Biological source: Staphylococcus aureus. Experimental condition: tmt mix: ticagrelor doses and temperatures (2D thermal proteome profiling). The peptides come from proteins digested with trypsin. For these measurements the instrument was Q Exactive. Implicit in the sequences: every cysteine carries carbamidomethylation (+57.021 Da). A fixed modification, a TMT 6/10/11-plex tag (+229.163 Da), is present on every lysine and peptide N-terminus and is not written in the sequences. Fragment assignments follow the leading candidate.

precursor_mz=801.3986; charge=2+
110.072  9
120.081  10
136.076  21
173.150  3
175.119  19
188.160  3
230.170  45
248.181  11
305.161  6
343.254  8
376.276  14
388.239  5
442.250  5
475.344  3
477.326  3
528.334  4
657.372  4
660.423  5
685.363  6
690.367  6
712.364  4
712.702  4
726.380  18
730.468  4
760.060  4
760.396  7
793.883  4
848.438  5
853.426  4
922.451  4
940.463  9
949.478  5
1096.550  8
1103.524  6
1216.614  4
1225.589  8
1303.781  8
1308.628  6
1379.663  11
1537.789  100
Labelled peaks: 175.119: y1, 685.363: y5, 848.438: y6, 949.478: y7, 1096.550: y8, 1225.589: y9, 305.161: y2-NH3, 442.250: b2-CH4SO, 690.367: b4-CH4SO, 853.426: b5-CH4SO, 940.463: b6-CH4SO, 1103.524: b7-CH4SO, 1216.614: b8-CH4SO, 120.081: imm(F), 136.076: imm(Y), 230.170: intact tag
Best candidate: M[Oxidation]EFTYSYLFR (confident)
Modified residues: oxidation on M1 | Chemical formula: C73[13C]4H109N14[15N]O20S | Calculated mass: 1600.7799 Da | Cleavages seen: 6 of 9 | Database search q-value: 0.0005 | Precursor neutral mass: 1600.783 Da | Stretches of unproven order: S6-F9